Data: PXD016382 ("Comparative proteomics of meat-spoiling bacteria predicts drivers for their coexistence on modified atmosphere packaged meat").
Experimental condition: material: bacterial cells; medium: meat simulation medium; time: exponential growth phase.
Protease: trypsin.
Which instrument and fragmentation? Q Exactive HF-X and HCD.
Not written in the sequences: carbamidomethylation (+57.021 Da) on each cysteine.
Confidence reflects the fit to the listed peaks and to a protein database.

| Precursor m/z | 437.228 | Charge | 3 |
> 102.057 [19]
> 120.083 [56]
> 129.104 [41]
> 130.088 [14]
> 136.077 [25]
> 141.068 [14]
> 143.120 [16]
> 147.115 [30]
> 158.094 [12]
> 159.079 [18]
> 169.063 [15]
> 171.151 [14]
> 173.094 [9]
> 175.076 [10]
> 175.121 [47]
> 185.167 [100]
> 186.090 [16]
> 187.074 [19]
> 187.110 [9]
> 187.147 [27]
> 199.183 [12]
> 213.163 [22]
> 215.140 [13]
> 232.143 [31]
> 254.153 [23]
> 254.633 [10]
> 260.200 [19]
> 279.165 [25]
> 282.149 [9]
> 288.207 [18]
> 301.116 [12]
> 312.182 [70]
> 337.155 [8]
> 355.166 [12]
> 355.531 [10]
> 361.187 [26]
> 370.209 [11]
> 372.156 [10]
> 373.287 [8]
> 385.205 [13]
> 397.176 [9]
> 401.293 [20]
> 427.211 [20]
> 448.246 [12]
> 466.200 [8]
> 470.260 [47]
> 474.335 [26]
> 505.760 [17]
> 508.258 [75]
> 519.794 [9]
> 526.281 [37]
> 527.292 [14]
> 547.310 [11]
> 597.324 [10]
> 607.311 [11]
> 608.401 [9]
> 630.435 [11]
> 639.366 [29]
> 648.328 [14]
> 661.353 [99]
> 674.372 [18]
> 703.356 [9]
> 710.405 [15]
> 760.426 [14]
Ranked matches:
1. EGIDANALVDHR (0.99)
Calculated mass: 1308.6422 Da
Share of listed intensity explained: 26%
Bond coverage: 9 of 11
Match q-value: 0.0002
Protein match: Phosphate-binding protein (RAK27_08875, A0AAW9JTA4)
Protein's organism: Carnobacterium maltaromaticum
Neutral mass: 1308.662 Da
Peaks accounted for:
175.121	y1
312.182	y2
427.211	y3
526.281	y4
639.366	y5
710.405	y6
448.246	y8^2+
505.760	y9^2+
187.074	b2
158.094	y1-NH3
169.063	b2-H2O
282.149	b3-H2O
397.176	b4-H2O
102.057	a1
159.079	a2
301.116	internal-DAN
372.156	internal-DANA